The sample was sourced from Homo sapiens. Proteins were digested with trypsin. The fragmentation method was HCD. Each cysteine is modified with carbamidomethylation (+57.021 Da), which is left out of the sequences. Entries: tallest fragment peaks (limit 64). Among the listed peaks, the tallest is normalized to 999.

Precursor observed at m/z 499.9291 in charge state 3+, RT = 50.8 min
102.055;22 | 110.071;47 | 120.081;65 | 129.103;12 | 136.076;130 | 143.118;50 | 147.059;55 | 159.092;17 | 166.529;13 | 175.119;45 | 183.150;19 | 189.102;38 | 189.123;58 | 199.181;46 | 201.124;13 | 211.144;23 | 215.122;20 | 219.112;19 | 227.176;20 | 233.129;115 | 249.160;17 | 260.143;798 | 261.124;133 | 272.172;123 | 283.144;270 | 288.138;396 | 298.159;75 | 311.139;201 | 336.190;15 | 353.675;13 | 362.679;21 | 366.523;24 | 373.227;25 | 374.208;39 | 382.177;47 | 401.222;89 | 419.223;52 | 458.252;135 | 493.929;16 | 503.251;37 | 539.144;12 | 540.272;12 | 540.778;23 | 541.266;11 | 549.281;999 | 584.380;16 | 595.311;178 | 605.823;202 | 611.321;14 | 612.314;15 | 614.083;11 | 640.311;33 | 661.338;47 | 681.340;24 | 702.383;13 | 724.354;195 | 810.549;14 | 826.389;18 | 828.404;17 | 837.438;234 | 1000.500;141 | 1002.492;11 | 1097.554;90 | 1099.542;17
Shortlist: {"[+43.0058]-MLIPYIEHWPR": "firm"}
Calculated mass: 1496.7598 Da
Intensity explained: 82%
Precursor neutral mass: 1496.765 Da
What each peak is:
175.119: y1
272.172: y2
458.252: y3
595.311: y4
298.159: y4 2+
724.354: y5
362.679: y5 2+
837.438: y6
419.223: y6 2+
1000.500: y7
1097.554: y8
549.281: y8 2+
366.523: y8 3+
605.823: y9 2+
288.138: b2
401.222: b3
661.338: b5
353.675: y5-H2O 2+
540.272: y8-H2O 2+
147.059: a1
260.143: a2
373.227: a3
493.929: prec-H2O 3+
183.150: internal IP-CO
199.181: internal LI-CO
211.144: internal IP
227.176: internal LI
233.129: internal PY-CO
261.124: internal PY
374.208: internal IPY
503.251: internal PYIE
640.311: internal PYIEH
826.389: internal PYIEHW
102.055: Imm-E
110.071: Imm-H
136.076: Imm-Y
159.092: Imm-W